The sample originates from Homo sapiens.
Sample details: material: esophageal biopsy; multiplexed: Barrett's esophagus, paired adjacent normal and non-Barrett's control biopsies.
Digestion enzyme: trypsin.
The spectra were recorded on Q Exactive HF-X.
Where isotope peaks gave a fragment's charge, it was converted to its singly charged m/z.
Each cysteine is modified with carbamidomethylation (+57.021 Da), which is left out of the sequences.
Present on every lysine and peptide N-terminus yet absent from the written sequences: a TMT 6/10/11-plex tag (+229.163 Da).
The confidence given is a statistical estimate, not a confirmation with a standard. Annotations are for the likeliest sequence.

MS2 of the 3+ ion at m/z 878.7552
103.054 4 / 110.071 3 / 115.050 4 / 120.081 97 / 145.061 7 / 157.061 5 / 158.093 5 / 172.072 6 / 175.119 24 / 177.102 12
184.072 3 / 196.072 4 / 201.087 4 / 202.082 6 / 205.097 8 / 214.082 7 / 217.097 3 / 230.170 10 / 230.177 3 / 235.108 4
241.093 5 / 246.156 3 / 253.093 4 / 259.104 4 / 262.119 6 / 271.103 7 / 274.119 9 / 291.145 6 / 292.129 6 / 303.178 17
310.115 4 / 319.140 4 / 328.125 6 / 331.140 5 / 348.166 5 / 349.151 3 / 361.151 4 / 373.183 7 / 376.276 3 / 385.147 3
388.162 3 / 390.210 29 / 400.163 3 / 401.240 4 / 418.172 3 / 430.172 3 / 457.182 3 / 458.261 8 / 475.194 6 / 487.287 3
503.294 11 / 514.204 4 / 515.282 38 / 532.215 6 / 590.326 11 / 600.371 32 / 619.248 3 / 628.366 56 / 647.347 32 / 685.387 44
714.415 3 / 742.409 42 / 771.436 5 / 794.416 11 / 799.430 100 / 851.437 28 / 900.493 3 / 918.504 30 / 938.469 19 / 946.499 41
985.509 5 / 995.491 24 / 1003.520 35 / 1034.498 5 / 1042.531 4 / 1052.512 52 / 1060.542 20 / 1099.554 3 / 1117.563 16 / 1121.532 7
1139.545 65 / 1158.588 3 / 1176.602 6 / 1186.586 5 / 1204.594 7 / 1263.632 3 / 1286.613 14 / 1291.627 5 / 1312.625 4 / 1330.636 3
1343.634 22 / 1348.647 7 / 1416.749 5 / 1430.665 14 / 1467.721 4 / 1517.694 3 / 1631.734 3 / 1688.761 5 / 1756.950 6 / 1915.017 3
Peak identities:
  175.119 y1
  246.156 y2
  303.178 y3
  390.210 y4
  503.294 y5
  590.326 y6
  647.347 y7
  794.416 y8
  851.437 y9
  938.469 y10
  995.491 y11
  1052.512 y12
  1139.545 y13
  1286.613 y14
  1343.634 y15
  1430.665 y16
  1517.694 y17
  1631.734 y19
  1688.761 y20
  458.261 b4
  515.282 b5
  628.366 b6
  685.387 b7
  742.409 b8
  799.430 b9
  946.499 b10
  1003.520 b11
  1060.542 b12
  1117.563 b13
  1204.594 b14
  1291.627 b15
  1348.647 b16
  158.093 y1-NH3
  373.183 y4-NH3
  1034.498 y12-H2O
  1121.532 y13-H2O
  985.509 b11-H2O
  1042.531 b12-H2O
  1099.554 b13-H2O
  1186.586 b14-H2O
  1330.636 b16-H2O
  600.371 a6
  714.415 a8
  771.436 a9
  918.504 a10
  1176.602 a14
  1263.632 a15
  115.050 int. GG
  145.061 int. GS
  172.072 int. GGG
  177.102 int. GF-CO
  184.072 int. GGS-H2O
  202.082 int. GGS
  205.097 int. GF
  217.097 int. FS-H2O
  235.108 int. FS
  259.104 int. GGGS
  262.119 int. GGF
  274.119 int. SGF-H2O
  292.129 int. SGF
  319.140 int. GGGF
  349.151 int. GFSG
  120.081 imm F
  230.170 tag ion
Sequences that fit:
1. GGGGGIGGGFGGGSSGFSGGSGFGSISGAR, probability 0.99
Modified residues: only the fixed ones | Theoretical neutral mass: 2633.2421 Da | Error: +0.6 ppm | Backbone bonds with an ion: 26 of 29 | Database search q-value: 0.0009 | Source protein: Keratin, type II cytoskeletal 3 (KRT3, P12035) | Measured neutral mass: 2633.244 Da | Residues whose order the peaks leave open: G1-G4